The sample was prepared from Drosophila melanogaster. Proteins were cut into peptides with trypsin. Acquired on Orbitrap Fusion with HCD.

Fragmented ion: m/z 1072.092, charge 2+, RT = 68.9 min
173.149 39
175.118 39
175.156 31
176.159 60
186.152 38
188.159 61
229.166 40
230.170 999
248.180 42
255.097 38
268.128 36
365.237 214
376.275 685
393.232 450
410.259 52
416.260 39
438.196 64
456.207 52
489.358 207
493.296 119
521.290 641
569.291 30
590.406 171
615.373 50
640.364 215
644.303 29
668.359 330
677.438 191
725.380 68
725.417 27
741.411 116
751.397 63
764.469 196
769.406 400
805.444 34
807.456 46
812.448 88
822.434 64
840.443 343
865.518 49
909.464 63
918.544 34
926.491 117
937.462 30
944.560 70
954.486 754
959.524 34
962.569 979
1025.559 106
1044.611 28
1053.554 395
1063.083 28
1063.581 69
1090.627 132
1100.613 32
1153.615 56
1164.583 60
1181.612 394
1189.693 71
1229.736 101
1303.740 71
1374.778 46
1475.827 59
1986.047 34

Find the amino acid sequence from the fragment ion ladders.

Precursor m/z 1072.092 at 2+ works out to 2142.169 Da neutral mass.

y series, read from the C-terminus, beginning at water plus a proton (19.018):
y1 376.275: +357.257 = K(+229.16)
y2 489.358: +113.083 = L/I
y3 590.406: +101.048 = T
y4 677.438: +87.032 = S
y5 764.469: +87.031 = S
y6 865.518: +101.049 = T
y7 962.569: +97.051 = P
y8 1090.627: +128.058 = Q
y9 1189.693: +99.066 = V
y10 1303.740: +114.047 = N
y11 1374.778: +71.038 = A
y12 1475.827: +101.049 = T
Difference between MH+ and the last y ion: 667.35 = residues left unassigned

Reading from the N-terminal end, the b series starts at a proton (1.007):
b1 393.232: +392.225 = Y with the terminal +229.16
b2 521.290: +128.058 = Q
b3 668.359: +147.069 = F
b4 769.406: +101.047 = T
b5 840.443: +71.037 = A
b6 954.486: +114.043 = N
b7 1053.554: +99.068 = V
b8 1181.612: +128.058 = Q

Matched to (tmt)-YQFTANVQPTSSTIK(tmt), 2142.173 Da calc. The ladders do not distinguish L from I.

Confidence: near certain
Annotation: 230.17 intact tag, 365.24 a_1, 376.28 y_1, 393.23 b_1, 489.36 y_2, 493.30 a_2, 521.29 b_2, 590.41 y_3, 640.36 a_3, 668.36 b_3, 677.44 y_4, 741.41 a_4, 751.40 b_4-H2O, 764.47 y_5, 769.41 b_4, 812.45 a_5, 822.43 b_5-H2O, 840.44 b_5, 865.52 y_6, 926.49 a_6, 937.46 b_6-NH3, 944.56 y_7-H2O, 954.49 b_6, 962.57 y_7, 1025.56 a_7, 1053.55 b_7, 1063.08 precursor-H2O(2+), 1063.58 precursor-NH3(2+), 1090.63 y_8, 1153.62 a_8, 1164.58 b_8-NH3, 1181.61 b_8, 1189.69 y_9, 1303.74 y_10, 1374.78 y_11, 1475.83 y_12